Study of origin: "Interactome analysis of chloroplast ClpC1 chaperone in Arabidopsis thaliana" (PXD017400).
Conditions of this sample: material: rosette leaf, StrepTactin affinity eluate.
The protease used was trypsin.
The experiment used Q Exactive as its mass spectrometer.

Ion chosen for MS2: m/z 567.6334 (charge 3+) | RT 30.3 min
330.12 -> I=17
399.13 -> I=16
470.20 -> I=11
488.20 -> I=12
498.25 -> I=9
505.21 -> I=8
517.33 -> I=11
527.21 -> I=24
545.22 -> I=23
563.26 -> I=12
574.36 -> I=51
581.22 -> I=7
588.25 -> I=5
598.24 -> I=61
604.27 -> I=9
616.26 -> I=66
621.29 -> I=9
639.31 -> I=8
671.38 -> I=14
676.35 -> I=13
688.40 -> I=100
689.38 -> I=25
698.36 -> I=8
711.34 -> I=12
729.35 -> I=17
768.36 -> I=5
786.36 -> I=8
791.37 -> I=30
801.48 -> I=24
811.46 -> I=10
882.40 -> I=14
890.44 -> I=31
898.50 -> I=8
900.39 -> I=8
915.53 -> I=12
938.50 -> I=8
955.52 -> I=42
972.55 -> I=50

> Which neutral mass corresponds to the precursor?
(m/z − 1.00728) × 3 = 1699.878 Da.

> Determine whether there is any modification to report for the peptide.
Modifications to report: none.

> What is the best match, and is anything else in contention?
QSAEEAIGNLNGTVIGK
Conf.: 0.99

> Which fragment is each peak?
517.33 y5, 574.36 y6, 688.40 y7, 801.48 y8, 915.53 y9, 972.55 y10, 545.22 b5, 616.26 b6, 729.35 b7, 786.36 b8, 900.39 b9, 671.38 y7-NH3, 898.50 y9-NH3, 955.52 y10-NH3, 527.21 b5-H2O, 598.24 b6-H2O, 711.34 b7-H2O, 768.36 b8-H2O, 882.40 b9-H2O

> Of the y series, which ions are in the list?
y5, y6, y7, y8, y9 and y10.